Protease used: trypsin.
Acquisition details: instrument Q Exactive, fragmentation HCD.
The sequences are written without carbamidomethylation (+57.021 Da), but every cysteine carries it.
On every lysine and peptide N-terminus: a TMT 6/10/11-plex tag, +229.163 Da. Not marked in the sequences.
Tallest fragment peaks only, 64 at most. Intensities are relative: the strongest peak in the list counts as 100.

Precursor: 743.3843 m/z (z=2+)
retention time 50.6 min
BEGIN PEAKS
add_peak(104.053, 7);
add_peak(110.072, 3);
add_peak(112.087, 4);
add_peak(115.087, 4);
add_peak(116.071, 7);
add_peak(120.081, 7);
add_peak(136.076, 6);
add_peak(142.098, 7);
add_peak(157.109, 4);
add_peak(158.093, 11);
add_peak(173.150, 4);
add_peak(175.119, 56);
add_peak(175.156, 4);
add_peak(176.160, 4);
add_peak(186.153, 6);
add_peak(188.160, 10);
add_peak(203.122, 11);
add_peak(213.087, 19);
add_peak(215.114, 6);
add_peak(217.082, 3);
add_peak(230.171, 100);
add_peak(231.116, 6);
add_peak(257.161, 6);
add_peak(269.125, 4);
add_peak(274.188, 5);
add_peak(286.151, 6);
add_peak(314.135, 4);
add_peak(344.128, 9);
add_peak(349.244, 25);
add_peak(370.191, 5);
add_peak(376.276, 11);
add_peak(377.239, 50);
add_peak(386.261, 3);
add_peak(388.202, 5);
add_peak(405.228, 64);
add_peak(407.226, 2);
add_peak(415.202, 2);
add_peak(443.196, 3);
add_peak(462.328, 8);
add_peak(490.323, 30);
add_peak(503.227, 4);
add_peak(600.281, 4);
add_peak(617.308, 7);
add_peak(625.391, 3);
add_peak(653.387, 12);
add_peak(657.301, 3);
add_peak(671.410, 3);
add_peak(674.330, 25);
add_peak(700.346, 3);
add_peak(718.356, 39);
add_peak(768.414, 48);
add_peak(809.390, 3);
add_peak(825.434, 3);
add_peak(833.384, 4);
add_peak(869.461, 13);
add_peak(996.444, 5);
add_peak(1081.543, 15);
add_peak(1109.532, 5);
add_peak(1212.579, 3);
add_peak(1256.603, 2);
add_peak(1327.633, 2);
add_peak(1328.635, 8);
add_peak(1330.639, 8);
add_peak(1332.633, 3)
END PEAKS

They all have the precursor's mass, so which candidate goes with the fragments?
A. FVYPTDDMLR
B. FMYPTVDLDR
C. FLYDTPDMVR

C, that is, FLYDTPDMVR. Matched b and y ions stand at 3 for A, 3 for B and 15 for C.

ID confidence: 99%
Matched peaks:
m/z 175.12: y(1)
m/z 274.19: y(2)
m/z 405.23: y(3)
m/z 617.31: y(5)
m/z 718.36: y(6)
m/z 833.38: y(7)
m/z 996.44: y(8)
m/z 1109.53: y(9)
m/z 377.24: b(1)
m/z 490.32: b(2)
m/z 653.39: b(3)
m/z 768.41: b(4)
m/z 869.46: b(5)
m/z 1081.54: b(7)
m/z 1212.58: b(8)
m/z 157.11: y(1)-H2O
m/z 158.09: y(1)-NH3
m/z 257.16: y(2)-NH3
m/z 388.20: y(3)-NH3
m/z 503.23: y(4)-NH3
m/z 600.28: y(5)-NH3
m/z 700.35: y(6)-H2O
m/z 349.24: a(1)
m/z 462.33: a(2)
m/z 625.39: a(3)
m/z 203.12: internal MV-CO
m/z 213.09: internal PD
m/z 217.08: internal DT
m/z 231.12: internal MV
m/z 314.14: internal DTP
m/z 344.13: internal PDM
m/z 443.20: internal PDMV
m/z 104.05: M immonium
m/z 112.09: R-NH3 immonium
m/z 120.08: F immonium
m/z 136.08: Y immonium
m/z 230.17: tag ion